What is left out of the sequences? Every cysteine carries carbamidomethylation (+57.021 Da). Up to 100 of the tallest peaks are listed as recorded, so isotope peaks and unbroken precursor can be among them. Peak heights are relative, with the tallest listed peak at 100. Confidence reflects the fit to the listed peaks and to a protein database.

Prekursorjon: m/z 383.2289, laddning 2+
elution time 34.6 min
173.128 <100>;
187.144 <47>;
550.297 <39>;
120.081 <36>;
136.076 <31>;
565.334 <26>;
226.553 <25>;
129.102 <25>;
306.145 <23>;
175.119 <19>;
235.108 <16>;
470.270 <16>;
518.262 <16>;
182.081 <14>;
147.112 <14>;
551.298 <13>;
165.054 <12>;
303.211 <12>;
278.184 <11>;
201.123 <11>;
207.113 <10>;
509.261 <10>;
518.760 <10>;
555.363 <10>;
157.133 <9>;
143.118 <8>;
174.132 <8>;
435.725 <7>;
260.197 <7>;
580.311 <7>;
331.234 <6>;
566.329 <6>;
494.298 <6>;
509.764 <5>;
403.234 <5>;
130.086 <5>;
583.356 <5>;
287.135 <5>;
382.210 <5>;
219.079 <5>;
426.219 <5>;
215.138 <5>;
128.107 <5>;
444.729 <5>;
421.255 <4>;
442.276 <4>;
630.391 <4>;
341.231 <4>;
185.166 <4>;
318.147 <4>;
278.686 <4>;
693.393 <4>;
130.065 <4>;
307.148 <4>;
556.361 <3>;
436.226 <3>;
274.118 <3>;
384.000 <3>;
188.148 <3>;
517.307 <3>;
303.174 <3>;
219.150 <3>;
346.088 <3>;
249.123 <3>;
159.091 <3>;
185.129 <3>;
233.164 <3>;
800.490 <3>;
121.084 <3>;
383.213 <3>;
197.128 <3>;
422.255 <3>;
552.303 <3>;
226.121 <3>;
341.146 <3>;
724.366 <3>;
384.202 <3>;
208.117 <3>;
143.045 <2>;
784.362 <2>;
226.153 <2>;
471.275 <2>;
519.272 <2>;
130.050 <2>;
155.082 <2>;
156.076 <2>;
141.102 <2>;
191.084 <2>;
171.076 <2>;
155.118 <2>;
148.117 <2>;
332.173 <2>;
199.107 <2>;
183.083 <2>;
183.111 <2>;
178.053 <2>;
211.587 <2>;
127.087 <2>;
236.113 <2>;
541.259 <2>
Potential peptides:
* SIAYAIK, 95%
Modifications: none; Elemental formula: C36H60N8O10; Calculated mass: 764.4432 Da; Error: +0.0 ppm; Species: Fervidobacterium pennivorans; Neutral mass: 764.443 Da
Ions assigned: 147.11 -> y1+ | 260.20 -> y2+ | 331.23 -> y3+ | 494.30 -> y4+ | 565.33 -> y5+ | 201.12 -> b2+ | 129.10 -> y1-H2O+ | 130.09 -> y1-NH3+ | 183.11 -> b2-H2O+ | 173.13 -> a2+ | 306.15 -> int. AYA | 136.08 -> imm(Y) | 148.12 -> y1+ isotope | 174.13 -> a2+ isotope | 307.15 -> int. AYA isotope

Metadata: Derived from Fervidobacterium pennivorans DSM 9078. The sample: strain: DSM 9078; genome: CP003260. The protease here was trypsin. The mass spectrometer used for acquisition was Orbitrap Exploris 480.